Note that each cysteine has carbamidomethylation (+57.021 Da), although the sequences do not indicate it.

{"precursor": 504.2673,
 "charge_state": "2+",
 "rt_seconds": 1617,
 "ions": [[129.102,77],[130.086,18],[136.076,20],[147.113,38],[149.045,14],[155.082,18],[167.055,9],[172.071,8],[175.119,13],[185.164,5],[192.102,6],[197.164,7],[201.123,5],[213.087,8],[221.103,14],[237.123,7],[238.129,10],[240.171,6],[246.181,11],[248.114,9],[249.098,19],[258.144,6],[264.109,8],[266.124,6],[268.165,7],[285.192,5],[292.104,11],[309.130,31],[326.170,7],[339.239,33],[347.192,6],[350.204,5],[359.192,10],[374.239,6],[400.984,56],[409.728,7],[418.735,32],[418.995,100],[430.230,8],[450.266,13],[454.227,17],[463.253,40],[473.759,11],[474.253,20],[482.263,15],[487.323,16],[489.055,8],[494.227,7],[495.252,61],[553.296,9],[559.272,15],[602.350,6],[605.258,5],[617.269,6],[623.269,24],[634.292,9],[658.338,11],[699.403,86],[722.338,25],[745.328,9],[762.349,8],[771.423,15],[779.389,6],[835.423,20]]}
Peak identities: 147.113 (y(1) +K), 246.181 (y(2) +V), 374.239 (y(3) +Q), 487.323 (y(4) +I), 602.350 (y(5) +D), 699.403 (y(6) +P), 350.204 (y(6)^2), 418.735 (y(7)^2 +H), 172.071 (b(1) +(+43.01)-Q), 309.130 (b(2) +H), 634.292 (b(5) +PDI), 762.349 (b(6) +Q), 129.102 (y(1)-18), 130.086 (y(1)-17), 409.728 (y(7)-18^2), 292.104 (b(2)-17), 617.269 (b(5)-17), 745.328 (b(6)-17), 326.170 (PDI internal), 454.227 (PDIQ internal), 553.296 (PDIQV internal)
Peptide call: (+43.01)-QHPDIQVK
Match confidence: leaning
Observed mass: 1006.520 Da

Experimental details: Sample details: organism: human gut microbiota; material: fecal microbes (stool). The protease used was trypsin. Fragment spectra were generated by HCD and measured on Orbitrap Fusion.